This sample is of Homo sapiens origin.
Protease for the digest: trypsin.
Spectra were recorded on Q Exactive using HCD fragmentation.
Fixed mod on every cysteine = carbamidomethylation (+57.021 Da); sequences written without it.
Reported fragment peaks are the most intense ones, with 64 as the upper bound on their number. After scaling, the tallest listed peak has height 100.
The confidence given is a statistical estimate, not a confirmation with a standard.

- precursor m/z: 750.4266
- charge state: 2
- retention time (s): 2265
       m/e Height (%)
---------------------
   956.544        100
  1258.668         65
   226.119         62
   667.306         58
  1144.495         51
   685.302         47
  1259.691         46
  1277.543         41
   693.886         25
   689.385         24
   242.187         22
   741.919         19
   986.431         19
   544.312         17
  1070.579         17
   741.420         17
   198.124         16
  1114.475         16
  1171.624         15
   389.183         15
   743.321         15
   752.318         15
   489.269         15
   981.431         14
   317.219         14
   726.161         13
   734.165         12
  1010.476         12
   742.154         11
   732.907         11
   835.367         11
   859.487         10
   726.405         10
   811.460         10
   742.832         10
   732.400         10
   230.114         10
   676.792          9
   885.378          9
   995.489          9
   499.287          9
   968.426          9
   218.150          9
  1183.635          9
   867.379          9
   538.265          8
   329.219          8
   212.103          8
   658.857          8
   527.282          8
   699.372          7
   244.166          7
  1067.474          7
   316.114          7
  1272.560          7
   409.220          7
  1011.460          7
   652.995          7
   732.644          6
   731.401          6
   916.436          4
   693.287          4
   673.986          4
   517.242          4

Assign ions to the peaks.
218.150 (y2) | 317.219 (y3) | 489.269 (y5) | 689.385 (y7) | 859.487 (y9) | 956.544 (y10) | 1070.579 (y11) | 1171.624 (y12) | 1258.668 (y13) | 693.886 (y14(2+)) | 242.187 (b2) | 329.219 (b3) | 544.312 (b5) | 811.460 (b8) | 1183.635 (b12) | 527.282 (b5-17) | 741.420 (precursor-18(2+)) | 741.919 (precursor-17(2+))

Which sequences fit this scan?
1) IKSTNPGISIGDVAK (near certain, 99%)

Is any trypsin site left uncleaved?
Yes, 1: after K2.

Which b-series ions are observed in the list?
b2, b3, b5, b8 and b12.